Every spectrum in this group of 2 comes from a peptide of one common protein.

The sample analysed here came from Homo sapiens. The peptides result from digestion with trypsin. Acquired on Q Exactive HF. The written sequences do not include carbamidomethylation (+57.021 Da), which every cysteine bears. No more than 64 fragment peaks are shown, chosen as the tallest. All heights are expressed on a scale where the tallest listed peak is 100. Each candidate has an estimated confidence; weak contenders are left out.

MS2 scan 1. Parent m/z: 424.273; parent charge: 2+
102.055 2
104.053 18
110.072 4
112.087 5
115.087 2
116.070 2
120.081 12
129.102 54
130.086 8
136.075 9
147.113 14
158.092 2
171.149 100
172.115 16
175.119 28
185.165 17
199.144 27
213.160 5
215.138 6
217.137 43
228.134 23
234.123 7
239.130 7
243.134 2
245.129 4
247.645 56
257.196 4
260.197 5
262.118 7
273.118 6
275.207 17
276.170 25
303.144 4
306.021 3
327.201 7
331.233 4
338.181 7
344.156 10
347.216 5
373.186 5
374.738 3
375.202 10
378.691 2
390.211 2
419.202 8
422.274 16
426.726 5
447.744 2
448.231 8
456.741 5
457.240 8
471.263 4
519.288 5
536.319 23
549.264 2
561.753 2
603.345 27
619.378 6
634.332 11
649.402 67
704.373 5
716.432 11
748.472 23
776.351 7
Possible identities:
1. VVINFKK [0.99]
Peaks accounted for: 120.081 immonium F, 129.102 y1-18, 130.086 y1-17, 147.113 y1, 171.149 a2, 199.144 b2, 257.196 y2-18, 275.207 y2, 327.201 internal VIN, 374.738 y6^2, 375.202 internal INF, 390.211 internal NFK, 422.274 y3, 519.288 y4-17, 536.319 y4, 649.402 y5, 748.472 y6

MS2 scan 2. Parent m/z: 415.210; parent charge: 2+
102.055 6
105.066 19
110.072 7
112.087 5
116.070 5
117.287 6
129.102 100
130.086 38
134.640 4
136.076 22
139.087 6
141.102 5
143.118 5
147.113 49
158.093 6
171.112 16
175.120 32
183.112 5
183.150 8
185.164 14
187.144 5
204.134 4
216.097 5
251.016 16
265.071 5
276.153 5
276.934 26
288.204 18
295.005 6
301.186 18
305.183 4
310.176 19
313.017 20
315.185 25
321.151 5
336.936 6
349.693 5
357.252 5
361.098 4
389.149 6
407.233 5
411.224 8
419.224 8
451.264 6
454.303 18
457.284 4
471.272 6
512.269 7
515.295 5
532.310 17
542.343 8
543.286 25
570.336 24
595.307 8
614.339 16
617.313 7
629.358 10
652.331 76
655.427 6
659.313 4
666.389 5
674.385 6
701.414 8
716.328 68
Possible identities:
1. IGM(+15.99)TTYK [0.99]
Peaks accounted for: 129.102 y1-18, 130.086 y1-17, 136.076 immonium Y, 143.118 a2, 147.113 y1, 171.112 b2, 310.176 y2, 321.151 y5-18^2, 411.224 y3, 512.269 y4, 595.307 y5-64, 652.331 y6-64, 659.313 y5, 716.328 y6

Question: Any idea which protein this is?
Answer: Cordon-bleu protein-like 1 (COBLL1, Q53SF7).

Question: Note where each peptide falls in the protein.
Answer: VVINFKK (149-155), IGMTTYK (729-735).

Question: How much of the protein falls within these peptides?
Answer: 14 of the 1128 residues, or 1%.